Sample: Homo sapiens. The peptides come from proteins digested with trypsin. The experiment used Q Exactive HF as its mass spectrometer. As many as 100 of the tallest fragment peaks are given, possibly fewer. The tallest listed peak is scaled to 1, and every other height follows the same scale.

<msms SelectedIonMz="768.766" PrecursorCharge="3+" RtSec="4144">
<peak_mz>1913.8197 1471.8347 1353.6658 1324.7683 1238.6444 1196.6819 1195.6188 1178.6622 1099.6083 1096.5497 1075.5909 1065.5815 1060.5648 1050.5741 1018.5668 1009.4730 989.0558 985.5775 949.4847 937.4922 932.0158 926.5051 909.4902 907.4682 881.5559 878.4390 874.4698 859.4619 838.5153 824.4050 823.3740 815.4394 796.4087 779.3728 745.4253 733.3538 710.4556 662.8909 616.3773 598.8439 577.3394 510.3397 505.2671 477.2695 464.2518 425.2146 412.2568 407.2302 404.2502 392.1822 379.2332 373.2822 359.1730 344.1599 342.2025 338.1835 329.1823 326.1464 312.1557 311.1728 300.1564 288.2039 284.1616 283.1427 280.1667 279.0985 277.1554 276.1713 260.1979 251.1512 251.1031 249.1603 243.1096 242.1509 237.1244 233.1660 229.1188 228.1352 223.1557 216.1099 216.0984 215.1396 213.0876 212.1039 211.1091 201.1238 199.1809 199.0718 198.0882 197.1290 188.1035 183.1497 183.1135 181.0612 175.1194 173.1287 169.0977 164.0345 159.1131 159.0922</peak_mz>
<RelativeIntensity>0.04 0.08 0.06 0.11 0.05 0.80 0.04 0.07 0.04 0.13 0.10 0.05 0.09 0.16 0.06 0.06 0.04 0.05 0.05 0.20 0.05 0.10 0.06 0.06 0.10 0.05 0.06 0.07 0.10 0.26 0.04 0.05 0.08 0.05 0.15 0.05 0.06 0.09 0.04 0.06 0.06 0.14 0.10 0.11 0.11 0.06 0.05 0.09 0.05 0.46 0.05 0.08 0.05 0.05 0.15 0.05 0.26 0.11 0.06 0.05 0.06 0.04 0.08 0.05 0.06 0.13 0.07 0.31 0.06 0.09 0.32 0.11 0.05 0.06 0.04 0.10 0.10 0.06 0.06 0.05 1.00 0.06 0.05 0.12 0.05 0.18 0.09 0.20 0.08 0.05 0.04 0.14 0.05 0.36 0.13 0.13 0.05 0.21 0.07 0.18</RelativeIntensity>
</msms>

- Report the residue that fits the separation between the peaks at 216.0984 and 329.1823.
  Gap of 113.0839 observed, consistent with residue mass 113.0841 for leucine or isoleucine (L/I).

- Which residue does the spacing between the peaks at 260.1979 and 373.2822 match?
  The separation is 113.0843, consistent with leucine or isoleucine (L/I) at residue mass 113.0841.

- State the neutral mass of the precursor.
  First m/z − 1.00728, then × 3: 2303.276 Da.

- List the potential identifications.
    SQILDYLFKPNFGASLHILK: secure, 99%

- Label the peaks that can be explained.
  188.1035 a2; 198.0882 b2-H2O; 199.0718 b2-NH3; 216.0984 b2; 260.1979 y2; 311.1728 b3-H2O; 312.1557 b3-NH3; 329.1823 b3; 338.1835 internal SLH; 342.2025 internal ILD; 359.1730 internal PNF; 373.2822 y3; 392.1822 internal LDY; 505.2671 internal ILDY; 510.3397 y4; 598.8439 y11^2; 662.8909 y12^2; 710.4556 y6; 815.4394 b7-H2O; 838.5153 y8; 932.0158 y16^2; 985.5775 y9; 1178.6622 y11-H2O; 1196.6819 y11; 1324.7683 y12; 1471.8347 y13